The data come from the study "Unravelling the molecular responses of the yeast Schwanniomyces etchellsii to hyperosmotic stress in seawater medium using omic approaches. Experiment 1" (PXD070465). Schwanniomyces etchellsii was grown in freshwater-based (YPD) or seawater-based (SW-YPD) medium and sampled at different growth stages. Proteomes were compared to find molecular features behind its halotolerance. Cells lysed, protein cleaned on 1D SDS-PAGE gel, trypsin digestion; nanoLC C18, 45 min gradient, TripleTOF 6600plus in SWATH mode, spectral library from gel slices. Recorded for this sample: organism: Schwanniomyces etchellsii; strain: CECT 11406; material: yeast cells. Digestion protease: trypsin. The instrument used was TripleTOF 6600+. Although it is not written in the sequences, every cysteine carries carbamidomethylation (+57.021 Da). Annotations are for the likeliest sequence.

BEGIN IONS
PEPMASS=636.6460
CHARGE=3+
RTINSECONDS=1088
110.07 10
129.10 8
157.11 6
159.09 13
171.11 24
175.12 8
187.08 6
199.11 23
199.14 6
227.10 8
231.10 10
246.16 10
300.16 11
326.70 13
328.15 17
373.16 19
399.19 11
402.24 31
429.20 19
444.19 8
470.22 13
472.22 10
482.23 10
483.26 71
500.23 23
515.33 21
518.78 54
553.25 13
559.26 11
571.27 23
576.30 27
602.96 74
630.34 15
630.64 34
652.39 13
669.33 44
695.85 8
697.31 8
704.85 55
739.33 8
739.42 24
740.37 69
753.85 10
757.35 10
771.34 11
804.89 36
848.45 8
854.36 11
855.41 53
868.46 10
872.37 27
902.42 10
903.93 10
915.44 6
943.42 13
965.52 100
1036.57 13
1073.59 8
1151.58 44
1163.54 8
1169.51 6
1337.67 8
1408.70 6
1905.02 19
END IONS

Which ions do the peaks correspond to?
175.12 is y1; 246.16 is y2; 402.24 is y4; 515.33 is y5; 652.39 is y6; 326.70 is y6(2+); 739.42 is y7; 868.46 is y8; 965.52 is y9; 483.26 is y9(2+); 1036.57 is y10; 518.78 is y10(2+); 1151.58 is y11; 576.30 is y11(2+); 1337.67 is y12; 669.33 is y12(2+); 1408.70 is y13; 704.85 is y13(2+); 740.37 is y14(2+); 804.89 is y15(2+); 855.41 is y16(2+); 903.93 is y17(2+); 602.96 is y17(3+); 199.11 is b2; 300.16 is b3; 429.20 is b4; 500.23 is b5; 571.27 is b6; 757.35 is b7; 872.37 is b8; 943.42 is b9; 1169.51 is b11; 697.31 is b13(2+); 753.85 is b14(2+); 157.11 is y1-18; 695.85 is y13-18(2+); 482.23 is b5-18; 553.25 is b6-18; 854.36 is b8-18; 171.11 is a2; 630.64 is prec-18(3+); 227.10 is PE internal; 231.10 is TE internal; 328.15 is PTE internal; 444.19 is AAWD internal; 110.07 is imm. H; 159.09 is imm. W

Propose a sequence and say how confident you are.
TPTEAAWDAPESHIGVAR [near certain]